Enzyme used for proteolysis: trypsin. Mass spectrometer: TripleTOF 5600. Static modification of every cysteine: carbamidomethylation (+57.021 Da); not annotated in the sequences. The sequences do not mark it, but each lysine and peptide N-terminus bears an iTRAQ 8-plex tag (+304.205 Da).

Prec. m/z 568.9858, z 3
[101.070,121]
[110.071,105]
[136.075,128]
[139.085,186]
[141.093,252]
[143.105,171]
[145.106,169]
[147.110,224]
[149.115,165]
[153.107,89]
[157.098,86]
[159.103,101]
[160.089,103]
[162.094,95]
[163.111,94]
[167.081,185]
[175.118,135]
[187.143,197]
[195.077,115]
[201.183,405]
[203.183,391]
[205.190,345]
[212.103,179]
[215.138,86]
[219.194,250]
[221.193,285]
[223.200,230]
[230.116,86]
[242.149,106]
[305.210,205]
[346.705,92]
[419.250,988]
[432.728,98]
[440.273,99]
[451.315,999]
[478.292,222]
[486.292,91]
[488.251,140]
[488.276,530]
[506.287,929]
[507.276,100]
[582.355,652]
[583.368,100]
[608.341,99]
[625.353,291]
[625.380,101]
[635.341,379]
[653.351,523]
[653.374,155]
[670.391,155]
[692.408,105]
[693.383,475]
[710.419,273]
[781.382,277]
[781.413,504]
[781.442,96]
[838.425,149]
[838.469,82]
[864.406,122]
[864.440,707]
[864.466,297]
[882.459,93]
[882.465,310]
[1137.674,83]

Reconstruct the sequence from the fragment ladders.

Given a precursor m/z of 568.9858 and a charge of 3+, the neutral mass equals 1703.936 Da.

y ions, from the C-terminus, starting at water plus a proton (19.018):
y1 451.315: +432.297 = K(+304.21)
y2 582.355: +131.040 = M
y3 710.419: +128.064 = Q
From the last y ion to the whole peptide (MH+): 994.52 = an unread stretch

Reading from the N-terminal end, the b series starts at a proton (1.007):
b1 419.250: +418.243 = N with the terminal +304.21
b2 506.287: +87.037 = S
b3 653.351: +147.064 = F
b4 781.413: +128.062 = Q
b5 882.465: +101.052 = T

b 882.465 plus y 710.419 differs from the neutral mass plus two protons by 113.07 = L/I

We match the spectrum to NSFQTLQMK, calculated mass 1703.949 Da. The steps do not tell L from I, so the letters chosen there are not shown by the ladders.

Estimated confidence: very strong, 99%
Annotated peaks: y1+ +K (451.315), y2+ +M (582.355), y3+ +Q (710.419), b1+ +N (419.250), b2+ +S (506.287), b3+ +F (653.351), b4+ +Q (781.413), b5+ +T (882.465), y3-H2O+ (692.408), y3-NH3+ (693.383), b2-H2O+ (488.276), b3-H2O+ (635.341), b5-H2O+ (864.440), a2+ (478.292), a3+ (625.353), int TL-CO (187.143), int TL (215.138), int LQ (242.149), immonium Q (101.070), tag ion (305.210)